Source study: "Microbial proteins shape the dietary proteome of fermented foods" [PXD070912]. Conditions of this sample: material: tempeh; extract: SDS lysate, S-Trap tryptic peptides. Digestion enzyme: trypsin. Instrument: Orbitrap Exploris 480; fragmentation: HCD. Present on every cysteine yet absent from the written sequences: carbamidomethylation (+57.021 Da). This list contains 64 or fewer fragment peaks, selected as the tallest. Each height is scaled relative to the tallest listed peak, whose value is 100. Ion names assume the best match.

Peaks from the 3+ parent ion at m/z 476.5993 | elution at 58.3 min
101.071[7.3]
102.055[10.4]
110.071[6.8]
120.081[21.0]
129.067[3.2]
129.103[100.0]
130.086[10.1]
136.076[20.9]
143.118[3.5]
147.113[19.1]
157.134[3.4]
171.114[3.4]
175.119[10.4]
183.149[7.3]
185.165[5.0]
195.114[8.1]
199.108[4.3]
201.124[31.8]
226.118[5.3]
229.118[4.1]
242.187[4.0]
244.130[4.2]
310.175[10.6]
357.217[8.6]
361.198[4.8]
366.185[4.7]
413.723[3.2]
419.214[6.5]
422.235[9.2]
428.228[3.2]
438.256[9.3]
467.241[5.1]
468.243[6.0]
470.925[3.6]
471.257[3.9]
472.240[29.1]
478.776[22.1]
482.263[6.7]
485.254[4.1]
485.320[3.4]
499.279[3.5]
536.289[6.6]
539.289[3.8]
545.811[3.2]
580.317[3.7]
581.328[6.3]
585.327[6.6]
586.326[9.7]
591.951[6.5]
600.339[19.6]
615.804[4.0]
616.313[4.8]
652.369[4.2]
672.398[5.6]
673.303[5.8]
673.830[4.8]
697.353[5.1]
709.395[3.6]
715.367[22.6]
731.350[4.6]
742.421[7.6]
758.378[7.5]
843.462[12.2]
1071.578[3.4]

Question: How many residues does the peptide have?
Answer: 11 residues in total.

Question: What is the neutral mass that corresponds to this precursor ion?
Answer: With 1.00728 as the proton mass, (m/z − 1.00728) × 3 = 1426.776 Da.

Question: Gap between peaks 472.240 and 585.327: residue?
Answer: The match is leucine or isoleucine (L/I): gap 113.087, residue mass 113.084.

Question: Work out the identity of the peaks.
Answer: 147.113 is y1+ +K | 310.175 is y2+ +Y | 586.326 is y4+ +LY | 715.367 is y5+ +E | 843.462 is y6+ +K | 422.235 is y6++ | 478.776 is y7++ +I | 1071.578 is y8+ +D | 536.289 is y8++ | 600.339 is y9++ +K | 438.256 is y10+++ +L | 229.118 is b2+ +DL | 357.217 is b3+ +K | 472.240 is b4+ +D | 585.327 is b5+ +I | 129.103 is y1-H2O+ | 130.086 is y1-NH3+ | 697.353 is y5-H2O+ | 413.723 is y6-NH3++ | 201.124 is a2+ | 470.925 is p-NH3+++ | 242.187 is internal LK | 244.130 is internal KD | 102.055 is E immonium | 136.076 is Y immonium | 471.257 is p-NH3+++ M+1

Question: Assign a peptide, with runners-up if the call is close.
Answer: DLKDIKELYYK (0.99)